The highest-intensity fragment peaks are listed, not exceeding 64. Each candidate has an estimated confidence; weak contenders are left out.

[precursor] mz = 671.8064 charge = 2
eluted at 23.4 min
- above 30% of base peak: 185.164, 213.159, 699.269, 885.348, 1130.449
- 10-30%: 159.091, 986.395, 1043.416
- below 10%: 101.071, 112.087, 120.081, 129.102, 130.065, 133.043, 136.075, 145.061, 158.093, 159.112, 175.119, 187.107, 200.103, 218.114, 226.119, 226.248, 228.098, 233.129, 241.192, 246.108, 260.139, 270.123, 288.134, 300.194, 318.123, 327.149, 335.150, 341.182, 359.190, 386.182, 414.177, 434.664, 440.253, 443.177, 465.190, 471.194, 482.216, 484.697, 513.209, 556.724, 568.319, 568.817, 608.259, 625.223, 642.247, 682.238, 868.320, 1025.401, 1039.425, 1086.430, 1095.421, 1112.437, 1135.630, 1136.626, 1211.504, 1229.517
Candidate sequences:
* LVSGTWGC[Carbamidomethyl]FC[Carbamidomethyl]R (prob. 99%)
Modifications: carbamidomethylation on C8 and carbamidomethylation on C10 | Formula: C58H87N17O16S2 | Calculated mass: 1341.5958 Da | Matched intensity: 92% | Backbone bonds with an ion: 10 of 10 | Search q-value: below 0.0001 | Precursor neutral mass: 1341.598 Da
Peak assignments: 112.087 [immonium R-NH3], 120.081 [immonium F], 133.043 [immonium C(cam)], 145.061 [int(SG)], 158.093 [y1-NH3], 159.091 [immonium W], 159.112 [int(VS-CO)], 175.119 [y1], 185.164 [a2], 187.107 [int(VS)], 213.159 [b2], 228.098 [int(SGT-H2O)], 246.108 [int(SGT)], 260.139 [int(TW-CO)], 270.123 [int(TW-H2O)], 288.134 [int(TW)], 300.194 [b3], 318.123 [y2-NH3], 335.150 [y2], 434.664 [y6-NH3++], 440.253 [b5-H2O], 443.177 [y6++], 465.190 [y3-NH3], 482.216 [y3], 484.697 [y7-H2O++], 513.209 [y8-H2O++], 556.724 [y9-H2O++], 625.223 [y4-NH3], 642.247 [y4], 682.238 [y5-NH3], 699.269 [y5], 868.320 [y6-NH3], 885.348 [y6], 986.395 [y7], 1025.401 [y8-H2O], 1043.416 [y8], 1112.437 [y9-H2O], 1130.449 [y9], 1211.504 [y10-H2O], 1229.517 [y10]

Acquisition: Digestion: trypsin. Spectra from Orbitrap Exploris 480.